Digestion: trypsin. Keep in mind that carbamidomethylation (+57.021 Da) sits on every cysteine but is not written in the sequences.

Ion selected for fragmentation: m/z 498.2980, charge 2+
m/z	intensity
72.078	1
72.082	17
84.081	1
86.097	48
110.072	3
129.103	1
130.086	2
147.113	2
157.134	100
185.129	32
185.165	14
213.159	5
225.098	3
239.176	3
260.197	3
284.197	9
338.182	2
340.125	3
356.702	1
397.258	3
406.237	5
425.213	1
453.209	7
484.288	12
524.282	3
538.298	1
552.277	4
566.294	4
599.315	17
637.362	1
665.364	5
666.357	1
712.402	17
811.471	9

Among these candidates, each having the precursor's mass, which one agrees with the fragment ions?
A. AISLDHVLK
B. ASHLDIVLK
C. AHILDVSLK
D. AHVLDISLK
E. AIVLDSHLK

Answer: E
Matched b and y ions by option: 5 for A, 2 for B, 2 for C, 2 for D and 11 for E.

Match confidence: firm
Matched peaks: y1 at 147.11, y2 at 260.20, y3 at 397.26, y4 at 484.29, y5 at 599.32, y6 at 712.40, y6^2+ at 356.70, y7 at 811.47, y7^2+ at 406.24, b2 at 185.13, b3 at 284.20, y1-H2O at 129.10, y1-NH3 at 130.09, a2 at 157.13, internal IV-CO at 185.17, internal IV at 213.16, internal SH at 225.10, internal SHL at 338.18, internal DSH at 340.13, internal LDSH at 453.21, imm(V) at 72.08, imm(K-NH3) at 84.08, imm(L/I) at 86.10, imm(H) at 110.07